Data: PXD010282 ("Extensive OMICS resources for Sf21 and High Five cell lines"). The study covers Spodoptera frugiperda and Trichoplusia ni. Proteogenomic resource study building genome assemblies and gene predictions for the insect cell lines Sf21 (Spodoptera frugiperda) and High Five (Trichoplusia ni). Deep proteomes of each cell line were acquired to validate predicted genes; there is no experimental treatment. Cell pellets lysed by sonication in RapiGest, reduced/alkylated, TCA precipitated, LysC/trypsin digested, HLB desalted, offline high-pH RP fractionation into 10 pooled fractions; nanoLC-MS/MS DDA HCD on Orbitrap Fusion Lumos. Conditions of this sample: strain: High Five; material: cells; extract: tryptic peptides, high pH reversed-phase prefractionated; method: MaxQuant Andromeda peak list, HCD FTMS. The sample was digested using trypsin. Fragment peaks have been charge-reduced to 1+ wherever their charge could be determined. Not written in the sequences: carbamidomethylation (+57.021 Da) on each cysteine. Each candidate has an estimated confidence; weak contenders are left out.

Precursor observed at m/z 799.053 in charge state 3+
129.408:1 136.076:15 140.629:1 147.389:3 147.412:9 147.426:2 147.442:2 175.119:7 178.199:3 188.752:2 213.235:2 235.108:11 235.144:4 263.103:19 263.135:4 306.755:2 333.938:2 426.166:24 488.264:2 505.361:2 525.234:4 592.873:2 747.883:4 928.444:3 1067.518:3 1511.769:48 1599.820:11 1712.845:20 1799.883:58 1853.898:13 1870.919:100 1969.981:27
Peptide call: DFYVASNSPPAAAEPSRPHPER
Estimated probability: 0.90
Modified residues: none | Chemical formula: C105H155N31O34 | Bond coverage: 8 of 21 | Protein match: non-specific serine/threonine protein kinase (LOC113503039, A0A7E5WIT9) | Location: 352-373 | Organism: Trichoplusia ni | Neutral mass: 2394.137 Da | Order not fixed by the main ion series: D1-F2, N7-S8, P9-E14, P15-E21
Annotated peaks: 136.08 -> imm Y, 175.12 -> y1, 235.11 -> a2, 263.10 -> b2, 426.17 -> b3, 488.26 -> y8²⁺, 525.23 -> b4, 747.88 -> y14-NH3²⁺, 1511.77 -> y14, 1712.85 -> y16, 1799.88 -> y17, 1853.90 -> y18-NH3, 1870.92 -> y18, 1969.98 -> y19